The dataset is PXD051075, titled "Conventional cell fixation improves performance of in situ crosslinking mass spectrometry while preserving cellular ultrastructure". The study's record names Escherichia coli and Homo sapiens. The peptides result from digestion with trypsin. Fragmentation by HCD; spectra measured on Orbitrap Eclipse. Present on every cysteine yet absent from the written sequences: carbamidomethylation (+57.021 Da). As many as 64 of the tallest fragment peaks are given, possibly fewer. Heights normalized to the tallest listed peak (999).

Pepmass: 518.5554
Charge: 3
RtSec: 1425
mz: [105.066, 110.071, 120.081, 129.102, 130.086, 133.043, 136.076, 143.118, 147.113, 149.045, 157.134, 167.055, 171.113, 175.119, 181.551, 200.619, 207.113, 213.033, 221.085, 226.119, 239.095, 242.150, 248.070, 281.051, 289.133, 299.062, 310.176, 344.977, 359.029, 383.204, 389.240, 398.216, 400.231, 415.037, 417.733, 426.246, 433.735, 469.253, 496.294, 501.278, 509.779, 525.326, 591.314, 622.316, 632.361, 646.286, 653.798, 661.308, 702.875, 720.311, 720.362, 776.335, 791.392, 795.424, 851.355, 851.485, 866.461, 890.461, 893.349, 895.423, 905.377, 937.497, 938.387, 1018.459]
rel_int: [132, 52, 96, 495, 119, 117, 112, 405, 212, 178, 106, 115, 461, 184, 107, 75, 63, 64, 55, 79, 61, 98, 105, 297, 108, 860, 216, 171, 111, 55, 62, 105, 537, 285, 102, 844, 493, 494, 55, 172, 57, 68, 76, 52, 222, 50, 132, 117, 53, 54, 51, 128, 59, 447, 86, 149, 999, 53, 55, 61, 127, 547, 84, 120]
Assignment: SCCKLEDCTPQR
Confidence in the match: 90%
Chemical formula: C59H100N20O23S3 | Mass error: +0.7 ppm | Explained intensity: 16% | Precursor neutral mass: 1552.644 Da
Marked peaks: [(175.119, "y1"), (400.231, "y3"), (200.619, "y3++"), (501.278, "y4"), (661.308, "y5"), (776.335, "y6"), (905.377, "y7"), (1018.459, "y8"), (653.798, "y10++"), (248.070, "b2"), (893.349, "b7"), (383.204, "y3-NH3"), (133.043, "immonium C(cam)")]
Looks chimeric with: VAAYDKLEK (2+, m/z 518.79): y1 147.113, b2 171.113, b3 242.150, y3 389.240, y5 632.361, y6 795.424, y7 866.461, b8 890.461, y8 937.497